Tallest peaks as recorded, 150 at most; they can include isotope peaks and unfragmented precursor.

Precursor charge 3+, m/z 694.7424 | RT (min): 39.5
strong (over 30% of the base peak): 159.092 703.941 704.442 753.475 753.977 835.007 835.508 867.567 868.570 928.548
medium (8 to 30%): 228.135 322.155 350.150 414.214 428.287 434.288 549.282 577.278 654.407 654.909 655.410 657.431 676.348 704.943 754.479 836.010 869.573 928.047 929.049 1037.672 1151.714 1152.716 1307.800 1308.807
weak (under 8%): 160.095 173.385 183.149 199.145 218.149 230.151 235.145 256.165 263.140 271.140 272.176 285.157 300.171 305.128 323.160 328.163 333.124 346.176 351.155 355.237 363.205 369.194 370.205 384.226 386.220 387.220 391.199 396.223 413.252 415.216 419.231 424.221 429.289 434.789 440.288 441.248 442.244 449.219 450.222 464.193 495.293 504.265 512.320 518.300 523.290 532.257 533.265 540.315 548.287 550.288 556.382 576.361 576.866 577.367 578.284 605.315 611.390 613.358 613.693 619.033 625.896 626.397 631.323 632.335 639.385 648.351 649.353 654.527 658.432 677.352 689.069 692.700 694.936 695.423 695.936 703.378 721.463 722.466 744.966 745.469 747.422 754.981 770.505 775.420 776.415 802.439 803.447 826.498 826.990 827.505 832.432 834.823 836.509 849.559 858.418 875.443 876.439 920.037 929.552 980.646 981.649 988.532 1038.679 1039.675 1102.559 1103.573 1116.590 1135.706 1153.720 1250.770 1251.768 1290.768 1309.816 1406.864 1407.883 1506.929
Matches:
1) GGIWYVVGVNGLPITKPLAK (prob. 0.99)
Molecular formula: C100H160N24O24 | Calculated mass: 2081.2037 Da | Precursor error: +0.8 ppm | Cleavages seen: 14 of 19 | Protein match: Lipoprotein (FEAC_11300, A0A0D8FY41) | Protein positions: 193-212
Fragment annotation: 159.092 (imm. W), 160.095 (imm. W isotope), 199.145 (internal VV), 218.149 (y2), 228.135 (b3), 230.151 (internal TK), 235.145 (internal YV-CO), 256.165 (internal VVG), 263.140 (internal YV), 271.140 (internal GVN), 272.176 (internal IW-CO), 285.157 (internal NGL), 300.171 (internal IW), 322.155 (internal WY-CO), 323.160 (internal WY-CO isotope), 328.163 (internal GVNG), 350.150 (internal WY), 351.155 (internal WY isotope), 355.237 (internal VVGV), 384.226 (internal VNGL), 386.220 (a4), 387.220 (a4 isotope), 414.214 (b4), 415.216 (b4 isotope), 419.231 (internal YVVG), 428.287 (y4), 429.289 (y4 isotope), 434.288 (y8++), 434.789 (y8++ isotope), 440.288 (internal PITK), 449.219 (internal WYV), 450.222 (internal WYV isotope), 548.287 (internal WYVV), 549.282 (a5), 550.288 (a5 isotope), 556.382 (y5), 576.361 (y11++), 576.866 (y11++ isotope), 577.278 (b5), 577.367 (y11++ 2nd isotope), 578.284 (b5 isotope), 619.033 (y17+++), 625.896 (y12++), 626.397 (y12++ isotope), 648.351 (a6), 649.353 (a6 isotope), 654.407 (y13++), 654.909 (y13++ isotope), 655.410 (y13++ 2nd isotope), 657.431 (y6), 658.432 (y6 isotope), 676.348 (b6), 677.352 (b6 isotope), 689.069 (precursor-NH3+++), 703.941 (y14++), 704.442 (y14++ isotope), 704.943 (y14++ 2nd isotope), 744.966 (y15-NH3++), 745.469 (y15-NH3++ isotope), 747.422 (a7), 753.475 (y15++), 753.977 (y15++ isotope), 754.479 (y15++ 2nd isotope), 754.981 (y15++ 3rd isotope), 775.420 (b7), 826.498 (y16-NH3++), 832.432 (b8), 835.007 (y16++), 835.508 (y16++ isotope), 836.010 (y16++ 2nd isotope), 836.509 (y16++ 3rd isotope), 849.559 (y8-H2O), 867.567 (y8), 868.570 (y8 isotope), 869.573 (y8 2nd isotope), 928.047 (y17++), 928.548 (y17++ isotope), 929.049 (y17++ 2nd isotope), 929.552 (y17++ 3rd isotope), 980.646 (y9), 981.649 (y9 isotope), 1037.672 (y10), 1038.679 (y10 isotope), 1039.675 (y10 2nd isotope), 1102.559 (b11), 1151.714 (y11), 1152.716 (y11 isotope), 1153.720 (y11 2nd isotope), 1290.768 (y13-NH3), 1307.800 (y13), 1308.807 (y13 isotope), 1309.816 (y13 2nd isotope), 1406.864 (y14)

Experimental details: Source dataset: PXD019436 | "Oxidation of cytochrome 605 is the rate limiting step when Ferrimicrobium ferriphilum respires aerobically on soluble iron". The material is from Ferrimicrobium acidiphilum DSM 19497. The sample: strain: DSM 19497; material: cells. Enzyme: trypsin. Fragment spectra were generated by HCD and measured on Orbitrap Fusion.